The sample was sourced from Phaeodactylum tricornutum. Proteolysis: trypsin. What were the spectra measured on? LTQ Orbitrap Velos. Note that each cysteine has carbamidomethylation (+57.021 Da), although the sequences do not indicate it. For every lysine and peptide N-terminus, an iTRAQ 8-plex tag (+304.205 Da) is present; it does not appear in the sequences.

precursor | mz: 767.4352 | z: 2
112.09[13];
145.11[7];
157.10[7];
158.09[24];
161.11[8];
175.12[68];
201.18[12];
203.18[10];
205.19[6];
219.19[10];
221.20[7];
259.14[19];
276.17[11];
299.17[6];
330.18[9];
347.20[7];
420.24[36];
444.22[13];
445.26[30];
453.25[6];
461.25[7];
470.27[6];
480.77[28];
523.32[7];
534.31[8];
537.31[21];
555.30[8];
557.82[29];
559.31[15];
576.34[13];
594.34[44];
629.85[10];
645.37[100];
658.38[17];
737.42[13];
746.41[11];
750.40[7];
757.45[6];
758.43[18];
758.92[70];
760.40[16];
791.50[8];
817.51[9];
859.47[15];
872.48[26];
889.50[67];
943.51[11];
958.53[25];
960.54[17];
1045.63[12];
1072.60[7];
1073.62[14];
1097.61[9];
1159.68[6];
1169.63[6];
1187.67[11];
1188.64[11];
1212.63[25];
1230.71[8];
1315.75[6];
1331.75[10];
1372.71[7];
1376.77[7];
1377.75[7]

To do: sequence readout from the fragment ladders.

Precursor (2+) at m/z 767.4352: neutral mass 1532.856 Da.

Series: y; read from: C-terminus; start: water plus a proton (19.018):
y1 175.12: +156.10 = R
y2 276.17: +101.05 = T
y3 347.20: +71.03 = A
y4 461.25: +114.05 = N
y6 645.37: +184.12 = perhaps A + L/I (order unknown)
y7 760.40: +115.03 = D
y8 859.47: +99.07 = V
y9 958.53: +99.06 = V
Final y -> MH+: 575.33 = perhaps D + R, after taking off the terminal +304.21 (order unknown)

b series read N-terminus first; origin at a proton (1.007):
b1 420.24: +419.23 = D with the terminal +304.21
b2 576.34: +156.10 = R
b? 889.50: +313.16 = a gap (residues unknown)
b? 960.54: +71.04 = A
b? 1073.62: +113.08 = L/I
b? 1187.67: +114.05 = N
From the final b ion to the whole peptide (MH+ minus water): 328.18 = a gap (residues unknown)

Match: DRVVDALNATR, calculated mass 1532.858 Da. Caveat: nothing in these steps tells L from I.

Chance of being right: 99%
Marked peaks: 175.12 is y1, 276.17 is y2, 347.20 is y3, 461.25 is y4, 645.37 is y6, 760.40 is y7, 859.47 is y8, 958.53 is y9, 557.82 is y10²⁺, 420.24 is b1, 576.34 is b2, 889.50 is b5, 445.26 is b5²⁺, 960.54 is b6, 480.77 is b6²⁺, 1073.62 is b7, 537.31 is b7²⁺, 1187.67 is b8, 594.34 is b8²⁺, 629.85 is b9²⁺, 158.09 is y1-NH3, 259.14 is y2-NH3, 330.18 is y3-NH3, 444.22 is y4-NH3, 1097.61 is y10-NH3, 559.31 is b2-NH3, 658.38 is b3-NH3, 757.45 is b4-NH3, 872.48 is b5-NH3, 943.51 is b6-NH3, 1045.63 is a7, 758.43 is prec-H2O²⁺, 758.92 is prec-NH3²⁺, 299.17 is int(ALN), 470.27 is int(RVVD), 112.09 is imm R-NH3